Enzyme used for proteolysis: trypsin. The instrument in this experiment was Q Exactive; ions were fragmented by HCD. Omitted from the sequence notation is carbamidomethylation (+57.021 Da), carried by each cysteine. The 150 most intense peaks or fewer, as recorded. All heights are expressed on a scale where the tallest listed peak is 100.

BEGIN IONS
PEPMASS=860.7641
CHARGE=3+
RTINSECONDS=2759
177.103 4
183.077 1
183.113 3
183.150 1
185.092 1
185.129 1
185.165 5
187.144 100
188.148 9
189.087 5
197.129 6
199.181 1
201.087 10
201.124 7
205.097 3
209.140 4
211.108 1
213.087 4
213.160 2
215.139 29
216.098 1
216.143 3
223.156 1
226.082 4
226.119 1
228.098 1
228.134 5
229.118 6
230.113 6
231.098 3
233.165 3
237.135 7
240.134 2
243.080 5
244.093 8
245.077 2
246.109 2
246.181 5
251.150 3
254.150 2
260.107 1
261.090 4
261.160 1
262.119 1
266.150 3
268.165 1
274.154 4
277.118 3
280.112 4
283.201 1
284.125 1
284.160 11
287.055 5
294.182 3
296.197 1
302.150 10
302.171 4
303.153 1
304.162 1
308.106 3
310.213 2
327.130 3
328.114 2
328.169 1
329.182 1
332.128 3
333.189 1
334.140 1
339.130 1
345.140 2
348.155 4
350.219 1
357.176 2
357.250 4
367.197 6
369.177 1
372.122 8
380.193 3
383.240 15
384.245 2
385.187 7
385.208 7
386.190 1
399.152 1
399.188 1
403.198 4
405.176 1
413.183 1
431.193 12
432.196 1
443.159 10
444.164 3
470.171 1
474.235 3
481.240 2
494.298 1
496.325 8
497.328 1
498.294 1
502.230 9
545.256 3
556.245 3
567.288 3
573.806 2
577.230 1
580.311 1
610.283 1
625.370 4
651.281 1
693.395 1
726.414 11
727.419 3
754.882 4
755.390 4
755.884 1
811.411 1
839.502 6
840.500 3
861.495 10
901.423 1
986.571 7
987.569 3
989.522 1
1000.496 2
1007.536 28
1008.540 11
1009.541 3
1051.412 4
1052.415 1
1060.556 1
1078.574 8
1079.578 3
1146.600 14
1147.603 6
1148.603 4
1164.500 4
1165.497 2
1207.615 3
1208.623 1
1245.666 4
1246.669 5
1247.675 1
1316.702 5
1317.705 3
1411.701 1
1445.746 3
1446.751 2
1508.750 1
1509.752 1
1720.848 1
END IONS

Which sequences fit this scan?
1) TISTLNETGSMEAVCFLTELHVK | high, 99%

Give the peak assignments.
y2: 246.181
y3: 383.240
y4: 496.325
y5: 625.370
y6: 726.414
y7: 839.502
y8: 986.571
y9: 1146.600
y9^2+: 573.806
y10: 1245.666
y11: 1316.702
y12: 1445.746
y15: 1720.848
b2: 215.139
b3: 302.171
b2-18: 197.129
b3-18: 284.160
b4-18: 385.208
b5-18: 498.294
a2: 187.144
internal EA-18: 183.077
internal IS-18: 183.113
internal ST: 189.087
internal EA: 201.087
internal IS: 201.124
internal HV-28: 209.140
internal ET-18: 213.087
internal NE-28: 216.098
internal LH-28: 223.156
internal NE-18: 226.082
internal TGS-18: 228.098
internal LN: 228.134
internal ET: 231.098
internal FL-28: 233.165
internal HV: 237.135
internal ME-18: 243.080
internal NE: 244.093
internal TGS: 246.109
internal LH: 251.150
internal VC: 260.107
internal ME: 261.090
internal FL: 261.160
internal CF-28: 280.112
internal CF: 308.106
internal NET-18: 327.130
internal TLN: 329.182
internal MEA: 332.128
internal NET: 345.140
internal LHV: 350.219
internal LNE: 357.176
internal ELH: 380.193
internal MEAV: 431.193
internal TELH: 481.240
a2 isotope: 188.148
b2 isotope: 216.143
y3 isotope: 384.245
internal MEAV isotope: 432.196
y4 isotope: 497.328
y6 isotope: 727.419
y7 isotope: 840.500
y8 isotope: 987.569
y9 isotope: 1147.603
y9 2nd isotope: 1148.603
y10 isotope: 1246.669
y10 2nd isotope: 1247.675
y11 isotope: 1317.705
y12 isotope: 1446.751

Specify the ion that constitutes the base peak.
The annotation at m/z 187.144 is a2, which stands for the first 2 residues (TI), charge 1+, minus CO.

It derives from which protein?
Probable cytosol aminopeptidase (pepA, A0A191W6A9), residues 96 to 118.

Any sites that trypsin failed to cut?
No missed cleavages.

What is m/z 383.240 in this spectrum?
Ion: y3. m/z: 383.240. Corresponds to the last 3 residues (HVK), charge 1+.